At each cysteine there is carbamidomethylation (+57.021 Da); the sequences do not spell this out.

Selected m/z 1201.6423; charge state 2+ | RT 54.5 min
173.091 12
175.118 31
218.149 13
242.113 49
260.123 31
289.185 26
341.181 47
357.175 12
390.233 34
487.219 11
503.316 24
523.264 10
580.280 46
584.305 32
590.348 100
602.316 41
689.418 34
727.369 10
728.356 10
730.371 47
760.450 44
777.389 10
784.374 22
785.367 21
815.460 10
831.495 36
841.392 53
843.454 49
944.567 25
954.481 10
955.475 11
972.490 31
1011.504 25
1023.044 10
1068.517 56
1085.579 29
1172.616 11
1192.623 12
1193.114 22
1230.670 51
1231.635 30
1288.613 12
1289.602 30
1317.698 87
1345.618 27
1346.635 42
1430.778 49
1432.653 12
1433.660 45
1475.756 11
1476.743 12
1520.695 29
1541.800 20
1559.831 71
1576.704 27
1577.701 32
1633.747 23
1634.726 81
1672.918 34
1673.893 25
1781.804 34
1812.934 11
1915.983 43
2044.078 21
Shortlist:
1) TASVKDQIELSGNDIAAVSLTAAK, 99%
Chemical formula: C102H176N28O38 | Calculated mass: 2401.2700 Da | Intensity explained: 60% | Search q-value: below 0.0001 | Protein match: Large ribosomal subunit protein uL6 alpha-beta domain-containing protein (PHATRDRAFT_19025, B7FUB2) | Measured neutral mass: 2401.270 Da | Order taken from the database: T1-A2, G12-D14, A23-K24
Fragment annotation: 218.149 -> y2+; 289.185 -> y3+; 390.233 -> y4+; 503.316 -> y5+; 590.348 -> y6+; 689.418 -> y7+; 760.450 -> y8+; 831.495 -> y9+; 944.567 -> y10+; 1230.670 -> y13+; 1317.698 -> y14+; 1430.778 -> y15+; 1559.831 -> y16+; 1672.918 -> y17+; 1915.983 -> y19+; 2044.078 -> y20+; 173.091 -> b2+; 260.123 -> b3+; 602.316 -> b6+; 730.371 -> b7+; 843.454 -> b8+; 972.490 -> b9+; 1085.579 -> b10+; 1172.616 -> b11+; 1812.934 -> b18+; 1541.800 -> y16-H2O+; 242.113 -> b3-H2O+; 341.181 -> b4-H2O+; 584.305 -> b6-H2O+; 954.481 -> b9-H2O+; 955.475 -> b9-NH3+; 777.389 -> b15-H2O++; 815.460 -> a8+; 1192.623 -> precursor-H2O++; 1193.114 -> precursor-NH3++; 357.175 -> internal DQI

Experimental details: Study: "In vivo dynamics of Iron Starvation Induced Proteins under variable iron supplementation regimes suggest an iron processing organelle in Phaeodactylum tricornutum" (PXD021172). Sample origin: Phaeodactylum tricornutum. Conditions of this sample: material: cells. The proteins had been digested by trypsin. The experiment used Q Exactive Plus as its mass spectrometer.